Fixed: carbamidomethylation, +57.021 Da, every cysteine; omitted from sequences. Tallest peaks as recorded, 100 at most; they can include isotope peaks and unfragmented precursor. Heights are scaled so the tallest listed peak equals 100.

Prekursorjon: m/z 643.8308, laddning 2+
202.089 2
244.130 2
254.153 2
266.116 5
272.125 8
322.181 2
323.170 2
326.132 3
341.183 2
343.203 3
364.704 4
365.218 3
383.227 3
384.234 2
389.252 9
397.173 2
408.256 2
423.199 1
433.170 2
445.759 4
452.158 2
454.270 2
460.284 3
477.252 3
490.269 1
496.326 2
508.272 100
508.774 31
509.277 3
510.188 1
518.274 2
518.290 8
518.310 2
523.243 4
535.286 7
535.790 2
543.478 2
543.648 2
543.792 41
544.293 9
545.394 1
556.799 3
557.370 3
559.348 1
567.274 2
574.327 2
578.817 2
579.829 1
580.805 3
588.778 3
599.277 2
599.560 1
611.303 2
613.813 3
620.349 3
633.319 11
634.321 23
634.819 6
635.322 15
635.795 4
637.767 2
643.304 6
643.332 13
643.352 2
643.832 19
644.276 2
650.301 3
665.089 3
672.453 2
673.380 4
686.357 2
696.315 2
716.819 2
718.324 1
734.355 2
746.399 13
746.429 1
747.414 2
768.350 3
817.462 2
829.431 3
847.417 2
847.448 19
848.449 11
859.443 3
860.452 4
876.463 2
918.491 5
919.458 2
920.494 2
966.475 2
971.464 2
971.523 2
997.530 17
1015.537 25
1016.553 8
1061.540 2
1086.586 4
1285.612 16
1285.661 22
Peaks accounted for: 244.130 a3; 272.125 b3; 341.183 APAT internal; 364.704 y6-H2O 2+; 383.227 PATL internal; 384.234 PATL internal iso1; 389.252 y3; 508.272 y9 2+; 508.774 y9 2+ iso1; 509.277 y9 2+ iso2; 518.290 y4; 523.243 b6-H2O; 535.286 y10-NH3 2+; 535.790 y10-NH3 2+ iso1; 543.792 y10 2+; 544.293 y10 2+ iso1; 633.319 y5; 643.832 parent 2+; 746.399 y6; 829.431 y7-H2O; 847.448 y7; 848.449 y7 iso1; 918.491 y8; 997.530 y9-H2O; 1015.537 y9; 1086.586 y10
Rank 1: AEAPATLDETLR - 99%
Mods: none; Formula: C54H91N15O21; Theoretical neutral mass: 1285.6514 Da; Error: -3.4 ppm; Backbone bonds with an ion: 8 of 11; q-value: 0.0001; Protein's organism: Akkermansia muciniphila; Order taken from the database: A1-E2, T10-R12

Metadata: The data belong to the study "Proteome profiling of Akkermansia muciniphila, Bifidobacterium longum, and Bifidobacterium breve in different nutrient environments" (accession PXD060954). Sample source (organism): Akkermansia muciniphila ATCC BAA-835. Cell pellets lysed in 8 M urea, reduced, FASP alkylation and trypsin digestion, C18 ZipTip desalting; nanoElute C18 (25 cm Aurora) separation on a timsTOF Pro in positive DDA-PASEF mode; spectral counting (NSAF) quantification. Conditions of this sample: strain: ATCC BAA-835; treatment: monoculture; medium: BHI base medium; material: cell pellet; time: 24 h. Protein digestion was performed with trypsin. Instrument: timsTOF Pro.